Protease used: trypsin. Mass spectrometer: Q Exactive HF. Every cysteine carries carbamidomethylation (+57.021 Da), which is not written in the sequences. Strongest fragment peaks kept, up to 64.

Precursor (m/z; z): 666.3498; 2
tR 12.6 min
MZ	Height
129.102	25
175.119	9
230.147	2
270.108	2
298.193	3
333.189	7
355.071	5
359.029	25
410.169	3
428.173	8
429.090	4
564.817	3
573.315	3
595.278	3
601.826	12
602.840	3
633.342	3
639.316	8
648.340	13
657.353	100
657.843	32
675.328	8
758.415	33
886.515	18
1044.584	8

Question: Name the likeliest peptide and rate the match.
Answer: EGTGTKTPQVASR
Posterior probability: 99%
Also possible: nothing close

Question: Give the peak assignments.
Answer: 175.119 -> y1; 270.108 -> b3-H2O; 333.189 -> y3; 428.173 -> b5-H2O; 573.315 -> y11²⁺; 601.826 -> y12²⁺; 657.353 -> p-H2O²⁺; 657.843 -> p-NH3²⁺; 675.328 -> b7; 758.415 -> y7; 886.515 -> y8; 1044.584 -> y10

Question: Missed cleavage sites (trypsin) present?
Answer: 1 missed: after K6.

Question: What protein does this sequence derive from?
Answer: peptidylprolyl isomerase (A0A7M7Q270), residues 20 to 32 (other genes whose proteins hold it: 1).